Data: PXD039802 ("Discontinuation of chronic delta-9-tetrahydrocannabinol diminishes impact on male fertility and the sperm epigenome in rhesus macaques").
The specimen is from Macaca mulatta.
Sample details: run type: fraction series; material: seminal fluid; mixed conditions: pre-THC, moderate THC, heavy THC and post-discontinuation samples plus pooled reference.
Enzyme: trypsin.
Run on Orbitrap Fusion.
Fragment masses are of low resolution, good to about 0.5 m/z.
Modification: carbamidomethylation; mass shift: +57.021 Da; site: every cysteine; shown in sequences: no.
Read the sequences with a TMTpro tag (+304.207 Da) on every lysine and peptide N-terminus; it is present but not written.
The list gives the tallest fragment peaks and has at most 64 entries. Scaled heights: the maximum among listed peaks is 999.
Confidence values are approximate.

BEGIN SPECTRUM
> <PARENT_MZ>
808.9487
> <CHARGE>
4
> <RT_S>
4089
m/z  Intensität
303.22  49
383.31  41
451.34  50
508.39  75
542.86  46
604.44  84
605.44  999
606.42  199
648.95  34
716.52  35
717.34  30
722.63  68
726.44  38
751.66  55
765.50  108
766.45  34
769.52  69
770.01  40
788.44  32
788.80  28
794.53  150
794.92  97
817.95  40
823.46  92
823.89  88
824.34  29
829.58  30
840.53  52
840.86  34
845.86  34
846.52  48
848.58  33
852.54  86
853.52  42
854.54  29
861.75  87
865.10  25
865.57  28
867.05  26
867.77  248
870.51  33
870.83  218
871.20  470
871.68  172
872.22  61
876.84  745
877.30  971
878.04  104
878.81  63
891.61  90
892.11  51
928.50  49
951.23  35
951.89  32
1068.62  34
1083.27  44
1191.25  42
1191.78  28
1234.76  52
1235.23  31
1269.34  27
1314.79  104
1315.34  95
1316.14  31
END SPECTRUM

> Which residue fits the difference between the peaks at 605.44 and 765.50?
Between the peaks lies a gap of 160.06, matching cysteine (C) with carbamidomethylation, for which the residue mass is 160.03.

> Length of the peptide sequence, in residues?
21 residues long.

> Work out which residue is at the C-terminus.
It is lysine (K).

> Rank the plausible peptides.
HPLKPDIQPFPQSASESCPGK
Reliability: 99%

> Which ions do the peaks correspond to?
451.34 y1; 508.39 y2; 605.44 y3; 765.50 y4; 383.31 y4(2+); 852.54 y5; 1068.62 y7; 726.44 y11(2+); 848.58 y13(2+); 648.95 b6(2+); 769.52 b8(2+); 891.61 b10(2+); 1083.27 b14(2+); 1191.25 b16(2+); 794.53 b16(3+); 1234.76 b17(2+); 823.46 b17(3+); 1314.79 b18(2+); 877.30 b18(3+); 606.42 y3 M+1; 766.45 y4 M+1; 853.52 y5 M+1

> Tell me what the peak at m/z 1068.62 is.
For m/z 1068.62, the assignment is y7: the last 7 residues (SESCPGK), charge 1+.

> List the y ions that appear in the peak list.
y1, y2, y3, y4, y5, y7, y11 and y13.